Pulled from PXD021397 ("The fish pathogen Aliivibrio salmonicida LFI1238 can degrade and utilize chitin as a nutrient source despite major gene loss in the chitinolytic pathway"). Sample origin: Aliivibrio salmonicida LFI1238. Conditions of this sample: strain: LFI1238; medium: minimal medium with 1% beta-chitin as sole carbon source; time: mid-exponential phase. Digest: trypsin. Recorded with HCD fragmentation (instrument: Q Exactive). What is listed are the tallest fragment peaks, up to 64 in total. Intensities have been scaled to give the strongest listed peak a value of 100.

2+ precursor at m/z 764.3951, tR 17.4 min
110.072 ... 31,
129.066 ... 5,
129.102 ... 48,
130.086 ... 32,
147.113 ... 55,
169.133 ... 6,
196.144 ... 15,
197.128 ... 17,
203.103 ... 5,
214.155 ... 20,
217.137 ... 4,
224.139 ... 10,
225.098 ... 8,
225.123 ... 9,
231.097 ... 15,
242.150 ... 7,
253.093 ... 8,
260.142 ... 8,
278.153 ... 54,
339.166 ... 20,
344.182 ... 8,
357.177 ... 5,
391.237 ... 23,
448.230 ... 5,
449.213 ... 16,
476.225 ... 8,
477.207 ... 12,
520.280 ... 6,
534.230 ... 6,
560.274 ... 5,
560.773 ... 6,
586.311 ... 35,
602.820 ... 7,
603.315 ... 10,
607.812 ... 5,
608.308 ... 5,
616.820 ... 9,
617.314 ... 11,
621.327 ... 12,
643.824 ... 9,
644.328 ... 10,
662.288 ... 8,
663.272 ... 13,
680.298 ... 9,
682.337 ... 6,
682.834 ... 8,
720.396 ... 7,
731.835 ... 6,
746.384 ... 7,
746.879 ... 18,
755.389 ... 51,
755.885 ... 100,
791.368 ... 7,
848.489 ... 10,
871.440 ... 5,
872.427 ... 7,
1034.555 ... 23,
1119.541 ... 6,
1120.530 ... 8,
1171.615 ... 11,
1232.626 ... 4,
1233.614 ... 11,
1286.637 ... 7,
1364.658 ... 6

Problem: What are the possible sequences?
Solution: QLDHGEKVTELMK
Probability correct: 99%
Next best: none

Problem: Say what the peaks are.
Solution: y(1)+ 147.113, y(2)+ 278.153, y(3)+ 391.237, y(4)+ 520.280, y(5)+ 621.327, y(6)+ 720.396, y(7)+ 848.489, y(9)+ 1034.555, y(10)+ 1171.615, y(10)++ 586.311, y(11)+ 1286.637, y(11)++ 643.824, b(2)+ 242.150, b(3)+ 357.177, b(6)+ 680.298, y(1)-H2O+ 129.102, y(1)-NH3+ 130.086, y(2)-H2O+ 260.142, y(5)-H2O+ 603.315, b(2)-H2O+ 224.139, b(2)-NH3+ 225.123, b(3)-H2O+ 339.166, b(4)-H2O+ 476.225, b(4)-NH3+ 477.207, b(5)-NH3+ 534.230, b(6)-H2O+ 662.288, b(6)-NH3+ 663.272, b(7)-NH3+ 791.368, b(10)-H2O+ 1119.541, b(10)-NH3+ 1120.530, b(10)-H2O++ 560.274, b(10)-NH3++ 560.773, b(11)-H2O+ 1232.626, b(11)-NH3+ 1233.614, b(11)-H2O++ 616.820, b(11)-NH3++ 617.314, b(12)-NH3+ 1364.658, b(12)-H2O++ 682.337, b(12)-NH3++ 682.834, a(2)+ 214.155, p-H2O++ 755.389, p-NH3++ 755.885, int. TE-CO 203.103, int. DH-CO 225.098, int. TE 231.097, int. DH 253.093, int. TEL 344.182, immonium H 110.072, y(11)++ 13C 644.328

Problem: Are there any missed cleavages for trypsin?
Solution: 1 missed, following K7.

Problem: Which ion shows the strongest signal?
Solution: The ion p-NH3++ gives the peak at m/z 755.885; it corresponds to the whole peptide after loss of ammonia.